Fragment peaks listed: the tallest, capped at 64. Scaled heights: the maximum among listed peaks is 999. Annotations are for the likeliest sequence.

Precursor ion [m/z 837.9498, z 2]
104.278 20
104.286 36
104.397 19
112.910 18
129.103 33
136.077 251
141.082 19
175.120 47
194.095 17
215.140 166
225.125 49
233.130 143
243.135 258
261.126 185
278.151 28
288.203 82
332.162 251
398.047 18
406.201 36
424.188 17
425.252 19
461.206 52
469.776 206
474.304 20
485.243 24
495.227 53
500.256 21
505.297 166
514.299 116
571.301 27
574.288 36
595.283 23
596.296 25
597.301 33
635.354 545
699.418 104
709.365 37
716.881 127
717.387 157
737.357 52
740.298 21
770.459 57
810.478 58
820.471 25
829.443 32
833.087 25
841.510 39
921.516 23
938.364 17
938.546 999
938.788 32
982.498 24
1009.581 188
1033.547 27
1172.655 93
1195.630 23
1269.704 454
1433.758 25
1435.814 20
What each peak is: 136.077 immonium Y; 175.120 y1; 215.140 a2; 225.125 b2-H2O; 233.130 int. YP-CO; 243.135 b2; 261.126 int. YP; 288.203 y2; 332.162 int. PYA; 406.201 b3; 424.188 int. YPY; 425.252 int. PAAGK; 469.776 y9++; 485.243 b4-H2O; 495.227 int. YPYA; 500.256 int. PYAPA; 505.297 y10++; 514.299 y4; 635.354 y12++; 699.418 y6; 716.881 y13++; 717.387 y13++ 13C; 737.357 b6; 770.459 y7; 829.443 p-NH3++; 921.516 y9-NH3; 938.546 y9; 1009.581 y10; 1172.655 y11; 1269.704 y12
Rank 1: ELYPYAPAAGKPELR
Reliability: almost certain, 99%
Mods: none
Chemical formula: C78H119N19O22
Calculated monoisotopic mass: 1673.8777 Da
Mass error: +4.4 ppm
Share of listed intensity explained: 86%
Backbone bonds with an ion: 10 of 14
Species: Acididesulfobacillus acetoxydans
Measured neutral mass: 1673.885 Da
Order not fixed by the main ion series: E1-L2, P7-A8, G10-K11, P12-E13

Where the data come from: The specimen is from Acididesulfobacillus acetoxydans. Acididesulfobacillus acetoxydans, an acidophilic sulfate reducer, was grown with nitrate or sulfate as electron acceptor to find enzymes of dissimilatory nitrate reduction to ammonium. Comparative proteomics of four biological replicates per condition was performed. Sample conditions: strain: DSM 29876; material: cells; medium: anoxic basal medium with glycerol and yeast extract; time: mid-exponential phase; treatment: sulfate as electron acceptor (20 mM sulfate). The peptides result from digestion with trypsin. The mass spectrometer used was Orbitrap Exploris 480, with HCD as the fragmentation method.